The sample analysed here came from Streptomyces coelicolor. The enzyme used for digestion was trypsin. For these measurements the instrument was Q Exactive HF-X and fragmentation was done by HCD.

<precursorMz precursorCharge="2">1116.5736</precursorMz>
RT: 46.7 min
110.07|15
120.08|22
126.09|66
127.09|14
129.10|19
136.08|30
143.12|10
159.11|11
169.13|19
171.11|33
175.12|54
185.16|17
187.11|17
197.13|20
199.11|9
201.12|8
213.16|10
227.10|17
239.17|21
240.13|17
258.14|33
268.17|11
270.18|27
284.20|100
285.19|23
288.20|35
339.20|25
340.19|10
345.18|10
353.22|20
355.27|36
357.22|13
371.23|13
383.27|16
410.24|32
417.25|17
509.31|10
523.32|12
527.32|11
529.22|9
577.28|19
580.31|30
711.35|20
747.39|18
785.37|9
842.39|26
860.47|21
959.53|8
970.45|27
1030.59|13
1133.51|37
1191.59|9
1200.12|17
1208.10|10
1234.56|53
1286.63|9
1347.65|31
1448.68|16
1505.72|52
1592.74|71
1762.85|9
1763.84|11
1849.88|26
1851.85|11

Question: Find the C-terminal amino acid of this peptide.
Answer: Arginine, written R.

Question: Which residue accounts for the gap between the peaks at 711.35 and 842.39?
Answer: With a residue mass of 131.04, methionine (M) matches the gap of 131.04.

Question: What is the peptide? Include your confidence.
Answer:
  IGLVSK(ac)SGTLTYQMMYELR (0.99)

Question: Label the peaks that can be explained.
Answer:
284.20,b3
1592.74,y13
126.09,K(ac)-NH3 immonium
175.12,y1
1234.56,y9
1505.72,y12
1133.51,y8
355.27,a4
288.20,y2
171.11,b2
258.14,SK(ac) internal
1347.65,y10
136.08,Y immonium
580.31,y4
970.45,y7
270.18,GLV internal
1849.88,y15
842.39,y6
711.35,y5
240.13,SK(ac)-H2O internal
417.25,y3
187.11,VS internal
185.16,LV-CO internal
1448.68,y11
383.27,b4
159.11,VS-CO internal
1763.84,y14 M+1
345.18,SK(ac)S internal
143.12,a2
213.16,LV internal
1762.85,y14

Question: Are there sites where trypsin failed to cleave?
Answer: The peptide contains none.

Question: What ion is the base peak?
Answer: The peak at m/z 284.20 is the ion b3, which here means the first 3 residues (IGL), charge 1+.